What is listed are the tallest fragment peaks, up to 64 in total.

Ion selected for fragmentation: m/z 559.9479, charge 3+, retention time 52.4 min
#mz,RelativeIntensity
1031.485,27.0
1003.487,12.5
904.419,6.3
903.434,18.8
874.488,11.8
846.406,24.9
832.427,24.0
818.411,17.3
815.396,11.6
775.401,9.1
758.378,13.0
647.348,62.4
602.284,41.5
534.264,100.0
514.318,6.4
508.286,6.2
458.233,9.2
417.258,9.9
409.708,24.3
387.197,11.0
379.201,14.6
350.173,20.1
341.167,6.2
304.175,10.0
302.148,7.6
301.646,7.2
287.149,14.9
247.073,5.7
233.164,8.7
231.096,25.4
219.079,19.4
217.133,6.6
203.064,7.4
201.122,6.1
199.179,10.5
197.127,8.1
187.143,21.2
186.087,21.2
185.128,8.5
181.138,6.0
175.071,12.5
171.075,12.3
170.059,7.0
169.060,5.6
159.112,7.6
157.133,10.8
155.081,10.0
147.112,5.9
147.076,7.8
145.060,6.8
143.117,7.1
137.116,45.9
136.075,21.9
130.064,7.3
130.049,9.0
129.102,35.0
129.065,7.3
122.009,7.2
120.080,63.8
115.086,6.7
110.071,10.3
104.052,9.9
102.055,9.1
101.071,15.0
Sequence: DSVRSGPFGQLFRPD
Certainty: 50%
Lower-ranked matches: DSVRSGPFGQIFRPD (prob. 50%)
Precursor neutral mass: 1676.822 Da
Fragment matches (top candidate): 231.096 [y2] | 387.197 [y3] | 534.264 [y4] | 647.348 [y5] | 775.401 [y6] | 832.427 [y7] | 203.064 [b2] | 458.233 [b4] | 602.284 [b6] | 301.646 [b6^2] | 350.173 [b7^2] | 846.406 [b8] | 903.434 [b9] | 1031.485 [b10] | 758.378 [y6-NH3] | 379.201 [y6-H2O^2] | 815.396 [y7-NH3] | 341.167 [b7-H2O^2] | 175.071 [a2] | 818.411 [a8] | 1003.487 [a10] | 145.060 [SG internal] | 155.081 [GP internal] | 186.087 [GQ internal] | 302.148 [GPF internal] | 304.175 [FR internal] | 417.258 [LFR internal] | 101.071 [imm(Q)] | 120.080 [imm(F)]

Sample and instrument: Sample source (organism): Homo sapiens. Sample details: material: cell lysate; method: SILAC, Q Exactive; silac pair: MCF-10A vs MCF-7. Fragmentation: HCD.